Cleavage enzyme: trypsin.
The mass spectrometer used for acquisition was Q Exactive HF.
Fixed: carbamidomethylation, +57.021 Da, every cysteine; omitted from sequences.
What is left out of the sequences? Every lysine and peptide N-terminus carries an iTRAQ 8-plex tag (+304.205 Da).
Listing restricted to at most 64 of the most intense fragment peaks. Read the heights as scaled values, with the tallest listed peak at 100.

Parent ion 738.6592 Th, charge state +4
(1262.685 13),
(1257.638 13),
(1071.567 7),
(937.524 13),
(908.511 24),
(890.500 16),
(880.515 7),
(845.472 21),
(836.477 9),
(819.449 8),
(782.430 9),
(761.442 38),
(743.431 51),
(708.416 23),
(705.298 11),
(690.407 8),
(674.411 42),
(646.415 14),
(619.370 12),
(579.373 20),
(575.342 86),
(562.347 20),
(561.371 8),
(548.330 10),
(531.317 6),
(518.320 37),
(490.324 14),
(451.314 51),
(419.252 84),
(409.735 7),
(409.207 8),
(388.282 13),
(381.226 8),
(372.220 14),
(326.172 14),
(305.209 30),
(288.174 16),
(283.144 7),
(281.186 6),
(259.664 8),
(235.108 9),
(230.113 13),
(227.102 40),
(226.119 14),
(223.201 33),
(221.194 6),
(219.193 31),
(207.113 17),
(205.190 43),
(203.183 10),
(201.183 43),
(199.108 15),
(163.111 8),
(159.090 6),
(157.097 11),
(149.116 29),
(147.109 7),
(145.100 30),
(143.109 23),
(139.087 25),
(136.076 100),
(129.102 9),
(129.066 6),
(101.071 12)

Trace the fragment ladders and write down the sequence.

The precursor is at m/z 738.6592, its charge is 4+, and its neutral mass is 2950.608 Da.

y ladder, starting at 19.018 for water plus a proton, read from the C-terminus:
y1 451.314: +432.296 = K(+304.21)
y2 579.373: +128.059 = Q
y3 708.416: +129.043 = E
y4 836.477: +128.061 = Q
y5 937.524: +101.047 = T
y? 1262.685: +325.161 = an open gap
The gap from the last y ion to the whole peptide (MH+) is 1688.93, which corresponds to an open gap

The b-ion series, read from the N-terminus, with a start of 1.007 (one proton):
b1 419.252: +418.245 = N with the terminal +304.21
b2 518.320: +99.068 = V
b3 575.342: +57.022 = G
b4 674.411: +99.069 = V
b5 761.442: +87.031 = S
b6 908.511: +147.069 = F
b7 1071.567: +163.056 = Y
b? 1257.638: +186.071 = tentatively W, or A + D, or E + G, order unknown

From b 1257.638, y 1262.685 and the neutral mass: 432.30 = K(+304.21)

So far the sequence reads NVGVSFY{186.071}K{325.161}TQEQK, with masses in place of the unread parts.

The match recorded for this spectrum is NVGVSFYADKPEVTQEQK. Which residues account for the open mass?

The gap of 186.071 is AD, calculated 186.064.
The gap of 325.161 is PEV, calculated 325.164.
Whole peptide: calculated 2950.617 Da, measured 2950.608.

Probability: 99%
Fragment annotation: 101.071: imm(Q); 129.102: int VG-CO; 136.076: imm(Y); 157.097: int VG; 199.108: int PE-CO; 207.113: int SF-CO; 227.102: int PE; 230.113: int TQ; 235.108: int SF; 305.209: whole tag; 326.172: int PEV; 409.735: y4-H2O++; 419.252: b1; 451.314: y1; 490.324: a2; 518.320: b2; 548.330: int DK; 562.347: y2-NH3; 575.342: b3; 579.373: y2; 619.370: int ADK; 646.415: a4; 674.411: b4; 690.407: y3-H2O; 708.416: y3; 743.431: b5-H2O; 761.442: b5; 782.430: int YADK; 819.449: y4-NH3; 836.477: y4; 845.472: b10++; 880.515: a6; 890.500: b6-H2O; 908.511: b6; 937.524: y5; 1071.567: b7; 1257.638: b9; 1262.685: y8